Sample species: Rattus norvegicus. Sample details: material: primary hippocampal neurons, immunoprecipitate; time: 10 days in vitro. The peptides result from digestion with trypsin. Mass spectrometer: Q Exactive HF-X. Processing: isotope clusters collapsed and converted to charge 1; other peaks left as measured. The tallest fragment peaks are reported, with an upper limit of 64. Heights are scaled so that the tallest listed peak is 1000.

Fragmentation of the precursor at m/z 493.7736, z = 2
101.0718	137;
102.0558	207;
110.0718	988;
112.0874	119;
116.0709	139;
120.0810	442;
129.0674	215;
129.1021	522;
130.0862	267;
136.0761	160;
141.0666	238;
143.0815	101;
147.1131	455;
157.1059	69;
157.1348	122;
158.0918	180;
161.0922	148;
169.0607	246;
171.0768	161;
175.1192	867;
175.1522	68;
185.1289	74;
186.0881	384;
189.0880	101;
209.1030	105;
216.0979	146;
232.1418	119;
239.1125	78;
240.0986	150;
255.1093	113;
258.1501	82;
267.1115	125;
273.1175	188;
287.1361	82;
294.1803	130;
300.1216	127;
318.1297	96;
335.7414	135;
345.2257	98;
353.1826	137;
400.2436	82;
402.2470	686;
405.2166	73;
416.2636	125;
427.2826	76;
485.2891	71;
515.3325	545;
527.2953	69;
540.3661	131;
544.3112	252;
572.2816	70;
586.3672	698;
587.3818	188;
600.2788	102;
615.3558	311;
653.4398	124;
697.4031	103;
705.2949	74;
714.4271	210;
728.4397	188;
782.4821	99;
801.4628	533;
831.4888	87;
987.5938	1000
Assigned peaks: [(175.1192, "y1 +R"), (232.1418, "y2 +G"), (345.2257, "y3 +L"), (402.2470, "y4 +G"), (515.3325, "y5 +L"), (586.3672, "y6 +A"), (714.4271, "y7 +Q"), (801.4628, "y8 +S"), (186.0881, "b2 +AN"), (273.1175, "b3 +S"), (697.4031, "y7-NH3"), (169.0607, "b2-NH3"), (255.1093, "b3-H2O"), (158.0918, "a2"), (287.1361, "internal-SQA"), (101.0718, "imm(Q)"), (112.0874, "imm(R-NH3)")]
Interpretation: ANSQALGLGR, near certain
Mods: none
Chemical formula: C40H71N15O14
Calculated monoisotopic mass: 985.5305 Da
Mass error: +2.2 ppm
Intensity explained: 37%
Bonds covered: 8 of 9
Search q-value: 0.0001
Protein: Tissue-type plasminogen activator (Plat, P19637)
Neutral mass: 985.533 Da